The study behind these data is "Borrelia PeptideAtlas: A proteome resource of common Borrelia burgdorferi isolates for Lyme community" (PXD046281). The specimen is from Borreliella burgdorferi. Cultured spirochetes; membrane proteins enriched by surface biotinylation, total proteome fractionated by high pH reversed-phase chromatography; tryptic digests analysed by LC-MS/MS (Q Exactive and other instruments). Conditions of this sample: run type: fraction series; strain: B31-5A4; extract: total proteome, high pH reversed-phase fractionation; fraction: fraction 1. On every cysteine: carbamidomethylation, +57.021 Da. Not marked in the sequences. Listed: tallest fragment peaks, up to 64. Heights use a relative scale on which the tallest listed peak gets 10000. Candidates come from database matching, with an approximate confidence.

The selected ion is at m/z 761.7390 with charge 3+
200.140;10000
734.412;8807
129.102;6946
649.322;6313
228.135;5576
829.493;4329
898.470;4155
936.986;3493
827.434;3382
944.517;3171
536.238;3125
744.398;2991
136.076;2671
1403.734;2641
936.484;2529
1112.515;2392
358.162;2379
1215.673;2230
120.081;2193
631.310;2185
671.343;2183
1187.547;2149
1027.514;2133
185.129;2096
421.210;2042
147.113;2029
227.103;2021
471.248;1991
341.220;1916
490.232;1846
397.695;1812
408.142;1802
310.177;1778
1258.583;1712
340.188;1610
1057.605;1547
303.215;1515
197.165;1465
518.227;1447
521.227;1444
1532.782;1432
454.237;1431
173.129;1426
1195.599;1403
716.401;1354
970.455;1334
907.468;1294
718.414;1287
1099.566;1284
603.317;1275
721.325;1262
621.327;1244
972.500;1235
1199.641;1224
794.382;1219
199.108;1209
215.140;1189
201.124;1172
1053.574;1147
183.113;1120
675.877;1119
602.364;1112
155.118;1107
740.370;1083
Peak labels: [(129.102, "y1-H2O"), (147.113, "y1"), (200.140, "a2"), (228.135, "b2"), (303.215, "y2"), (340.188, "internal-PEL"), (341.220, "b3"), (602.364, "y5"), (621.327, "b6-NH3"), (734.412, "b7-NH3"), (829.493, "y7"), (936.484, "y17^2"), (936.986, "y17^2+i"), (944.517, "y8"), (1057.605, "y9"), (1215.673, "y11"), (1403.734, "y13"), (1532.782, "y14")]
Possible peptides:
1) NIIAPELEGMSALN[Deamidated]QVAIDRK 0.98
Calculated monoisotopic mass: 2282.1940 Da
Measured neutral mass: 2282.195 Da
Residues the ladder does not order: N1-I2, P5-L7, G9-M10, S11-A12, Q15-V16, A17-D19